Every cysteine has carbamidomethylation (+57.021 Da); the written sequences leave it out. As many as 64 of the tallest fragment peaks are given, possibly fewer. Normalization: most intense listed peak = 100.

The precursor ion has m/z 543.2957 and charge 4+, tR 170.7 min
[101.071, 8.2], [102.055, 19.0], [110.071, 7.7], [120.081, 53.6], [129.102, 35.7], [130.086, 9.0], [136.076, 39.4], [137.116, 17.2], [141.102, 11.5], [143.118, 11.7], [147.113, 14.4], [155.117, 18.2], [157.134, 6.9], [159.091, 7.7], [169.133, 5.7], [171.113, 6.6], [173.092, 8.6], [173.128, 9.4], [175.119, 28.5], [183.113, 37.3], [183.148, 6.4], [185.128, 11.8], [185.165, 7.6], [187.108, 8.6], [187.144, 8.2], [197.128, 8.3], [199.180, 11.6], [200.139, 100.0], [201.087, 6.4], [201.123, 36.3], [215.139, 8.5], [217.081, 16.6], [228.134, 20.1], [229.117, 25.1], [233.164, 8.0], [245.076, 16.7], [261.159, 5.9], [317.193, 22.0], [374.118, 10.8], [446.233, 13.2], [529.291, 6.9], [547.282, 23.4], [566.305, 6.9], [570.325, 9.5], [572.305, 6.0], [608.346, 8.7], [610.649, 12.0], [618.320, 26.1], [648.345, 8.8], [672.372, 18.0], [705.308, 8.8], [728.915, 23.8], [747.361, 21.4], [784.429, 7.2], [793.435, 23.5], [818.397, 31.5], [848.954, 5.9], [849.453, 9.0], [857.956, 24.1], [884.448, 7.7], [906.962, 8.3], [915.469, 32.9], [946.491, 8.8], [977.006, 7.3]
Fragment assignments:
- imm(Q), 101.071
- imm(E), 102.055
- int AT, 173.092
- y1, 175.119
- a2, 200.139
- int AE, 201.087
- int LD-CO, 201.123
- int DE-CO, 217.081
- b2, 228.134
- int LD, 229.117
- int DE, 245.076
- y3, 317.193
- int DEE, 374.118
- y4, 446.233
- y14+++, 529.291
- y5, 547.282
- y15+++, 572.305
- y11++, 608.346
- y16+++, 610.649
- y6, 618.320
- y17+++, 648.345
- y12++, 672.372
- y13++, 728.915
- y7, 747.361
- y14-H2O++, 784.429
- y14++, 793.435
- y8, 818.397
- y15-H2O++, 848.954
- y15-H2O++ 13C, 849.453
- y15++, 857.956
- y16-NH3++, 906.962
- y16++, 915.469
- y9, 946.491
Sequence: NLLDEELQRLKAEATEAAR - secure, 99%
PTMs: none | Chemical formula: C91H156N28O33 | Monoisotopic mass: 2169.1390 Da | Cleavages seen: 15 of 18 | Organism: Homo sapiens | Precursor neutral mass: 2169.154 Da

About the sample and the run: Taxonomy: Homo sapiens. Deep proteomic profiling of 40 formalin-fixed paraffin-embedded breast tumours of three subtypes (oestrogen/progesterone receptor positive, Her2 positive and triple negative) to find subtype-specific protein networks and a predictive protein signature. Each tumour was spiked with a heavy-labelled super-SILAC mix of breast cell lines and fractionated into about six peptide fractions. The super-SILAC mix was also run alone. Sample details: material: breast tumour tissue (FFPE) spiked with super-SILAC mix. Digested with trypsin. The fragmentation method was HCD.